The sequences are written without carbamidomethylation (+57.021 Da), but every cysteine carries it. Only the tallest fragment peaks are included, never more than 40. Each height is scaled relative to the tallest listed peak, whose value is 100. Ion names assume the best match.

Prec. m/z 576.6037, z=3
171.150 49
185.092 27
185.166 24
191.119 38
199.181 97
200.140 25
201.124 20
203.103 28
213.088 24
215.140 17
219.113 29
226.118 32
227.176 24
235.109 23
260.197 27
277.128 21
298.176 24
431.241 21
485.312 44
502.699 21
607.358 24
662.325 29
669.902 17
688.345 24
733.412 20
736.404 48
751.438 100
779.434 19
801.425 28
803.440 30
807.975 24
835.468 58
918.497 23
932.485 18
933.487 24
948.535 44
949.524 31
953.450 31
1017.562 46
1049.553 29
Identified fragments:
431.241  y3 +HFK
688.345  y5 +QE
801.425  y6 +L
1049.553  y8 +TF
235.109  a2
Matches:
#1 FDGETETFLQEHFK (probable, 90%)
Mods: none
Elemental formula: C79H110N18O26
Precursor mass error: +3.1 ppm
Bonds covered: 4 of 13
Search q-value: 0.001
Stretches of unproven order: F1-E6, T7-F8, Q10-E11, H12-K14

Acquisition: Experimental condition: organism: Plasmodium falciparum; strain: NF54; extract: streptavidin pull-down of biotinylated proteins; method: nanoLC-MS/MS Orbitrap Exploris 480 DDA positive mode. The enzyme used for digestion was trypsin. Fragment ions were generated by HCD.